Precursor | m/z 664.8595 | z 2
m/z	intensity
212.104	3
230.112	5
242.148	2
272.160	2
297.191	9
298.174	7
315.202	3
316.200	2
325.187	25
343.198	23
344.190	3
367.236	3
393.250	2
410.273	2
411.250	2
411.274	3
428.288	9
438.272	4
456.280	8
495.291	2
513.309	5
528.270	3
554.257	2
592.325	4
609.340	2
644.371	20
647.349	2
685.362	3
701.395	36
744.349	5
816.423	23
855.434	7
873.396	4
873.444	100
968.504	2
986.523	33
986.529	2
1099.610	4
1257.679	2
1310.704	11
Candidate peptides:
* GATLIGDGPSALTR (0.90)
Modified residues: none; Precursor error: -3.9 ppm; Matched intensity: 73%; Cleavages seen: 6 of 13; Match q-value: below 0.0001; Source protein: Zn-dependent protease TldD (CCNA_03522, A0A0H3CDI5); Organism: Caulobacter vibrioides; Residues the ladder does not order: G1-T3, P9-R14
Fragment assignments: 212.10 b(3)-H2O, 230.11 b(3), 272.16 internal SAL, 315.20 a(4), 325.19 b(4)-H2O, 343.20 b(4), 428.29 a(5), 438.27 b(5)-H2O, 456.28 b(5), 495.29 b(6)-H2O, 513.31 b(6), 592.33 y(12)-NH3²⁺, 644.37 y(6), 701.40 y(7), 816.42 y(8), 855.43 y(9)-H2O, 873.44 y(9), 986.53 y(10), 1099.61 y(11)

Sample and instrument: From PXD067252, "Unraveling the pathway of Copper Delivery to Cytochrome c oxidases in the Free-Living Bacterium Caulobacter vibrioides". Source organism: Caulobacter vibrioides NA1000. Sample details: strain: NA1000; material: whole cells. Peptides were generated by digestion with trypsin. The mass spectrometer used for acquisition was timsTOF Pro.